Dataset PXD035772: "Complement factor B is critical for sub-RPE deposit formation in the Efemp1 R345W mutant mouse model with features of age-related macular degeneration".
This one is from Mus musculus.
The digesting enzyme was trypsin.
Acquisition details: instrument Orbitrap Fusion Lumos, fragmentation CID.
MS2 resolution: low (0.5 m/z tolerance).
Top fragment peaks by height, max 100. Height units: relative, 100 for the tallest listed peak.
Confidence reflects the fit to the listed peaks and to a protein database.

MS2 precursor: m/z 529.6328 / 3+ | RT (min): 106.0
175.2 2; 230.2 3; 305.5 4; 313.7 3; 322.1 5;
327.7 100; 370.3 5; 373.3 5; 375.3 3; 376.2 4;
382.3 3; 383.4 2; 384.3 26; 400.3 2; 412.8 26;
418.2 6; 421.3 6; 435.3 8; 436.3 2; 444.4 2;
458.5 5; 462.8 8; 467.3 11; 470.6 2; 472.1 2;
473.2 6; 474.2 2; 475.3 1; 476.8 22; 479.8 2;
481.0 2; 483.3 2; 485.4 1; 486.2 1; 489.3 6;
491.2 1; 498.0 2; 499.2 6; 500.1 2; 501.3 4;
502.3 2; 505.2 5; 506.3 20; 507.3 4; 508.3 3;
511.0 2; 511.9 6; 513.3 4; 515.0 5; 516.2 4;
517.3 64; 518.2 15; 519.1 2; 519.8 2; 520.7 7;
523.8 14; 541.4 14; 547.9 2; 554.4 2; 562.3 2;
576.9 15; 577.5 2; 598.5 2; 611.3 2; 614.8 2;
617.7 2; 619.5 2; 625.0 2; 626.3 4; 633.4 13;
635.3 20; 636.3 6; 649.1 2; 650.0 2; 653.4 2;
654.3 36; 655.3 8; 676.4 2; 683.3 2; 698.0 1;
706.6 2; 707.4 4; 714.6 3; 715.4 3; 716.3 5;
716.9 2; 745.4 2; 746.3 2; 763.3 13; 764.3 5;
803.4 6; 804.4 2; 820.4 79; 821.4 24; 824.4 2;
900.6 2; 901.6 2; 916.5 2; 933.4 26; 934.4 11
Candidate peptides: {"(+229.16)-STVHLGQEAIFR": "99%"}
Modifications: a TMT 6/10/11-plex tag on the N-terminus
Precursor mass error: -0.9 ppm
Intensity explained: 74%
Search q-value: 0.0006
Identified fragments:
y2 +FR	322.1
y3 +I	435.3
y4 +A	506.3
y5 +E	635.3
y6 +Q	763.3
y6^2	382.3
y7 +G	820.4
y8 +L	933.4
y8^2	467.3
b3 +(+229.16)-STV	517.3
b4 +H	654.3
b4^2	327.7
b5^2 +L	384.3
b6^2 +G	412.8
b7^2 +Q	476.8
b8^2 +E	541.4
b9^2 +A	576.9
b10^2 +I	633.4
b3-H2O	499.2
precursor-H2O^3	523.8
y3 isotope	436.3
b3-H2O isotope	500.1
y4 isotope	507.3
b3 isotope	518.2
b4 isotope	655.3
y6 isotope	764.3
y7 isotope	821.4
y8 isotope	934.4